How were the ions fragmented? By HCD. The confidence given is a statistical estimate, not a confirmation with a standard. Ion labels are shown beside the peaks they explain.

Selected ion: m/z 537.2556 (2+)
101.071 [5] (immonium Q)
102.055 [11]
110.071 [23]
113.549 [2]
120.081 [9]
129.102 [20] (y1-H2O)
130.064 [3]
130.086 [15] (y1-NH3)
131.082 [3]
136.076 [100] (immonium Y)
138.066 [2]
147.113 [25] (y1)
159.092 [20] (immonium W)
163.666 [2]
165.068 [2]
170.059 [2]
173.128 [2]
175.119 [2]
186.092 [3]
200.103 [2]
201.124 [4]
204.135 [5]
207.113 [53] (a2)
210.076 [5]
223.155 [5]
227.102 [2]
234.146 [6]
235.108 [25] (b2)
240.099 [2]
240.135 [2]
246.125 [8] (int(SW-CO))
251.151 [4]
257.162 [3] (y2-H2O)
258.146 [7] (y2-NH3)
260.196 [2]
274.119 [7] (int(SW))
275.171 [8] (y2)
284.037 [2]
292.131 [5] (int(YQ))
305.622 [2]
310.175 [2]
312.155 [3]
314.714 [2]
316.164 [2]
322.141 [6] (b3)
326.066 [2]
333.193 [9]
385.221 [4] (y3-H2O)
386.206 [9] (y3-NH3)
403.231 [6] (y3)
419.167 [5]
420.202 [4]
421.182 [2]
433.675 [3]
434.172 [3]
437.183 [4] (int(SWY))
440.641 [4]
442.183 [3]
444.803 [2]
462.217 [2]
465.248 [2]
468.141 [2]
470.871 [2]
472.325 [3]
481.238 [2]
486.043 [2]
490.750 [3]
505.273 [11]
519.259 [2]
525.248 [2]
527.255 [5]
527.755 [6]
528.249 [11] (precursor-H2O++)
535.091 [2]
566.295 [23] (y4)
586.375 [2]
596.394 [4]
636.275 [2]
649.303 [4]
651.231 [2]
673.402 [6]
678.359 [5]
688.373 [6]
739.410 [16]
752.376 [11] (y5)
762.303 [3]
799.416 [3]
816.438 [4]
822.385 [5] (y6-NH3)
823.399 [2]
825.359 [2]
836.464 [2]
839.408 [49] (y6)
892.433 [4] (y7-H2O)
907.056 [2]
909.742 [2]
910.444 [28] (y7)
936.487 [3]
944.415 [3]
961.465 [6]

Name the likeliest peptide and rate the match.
{"YASWYQQK": 0.99}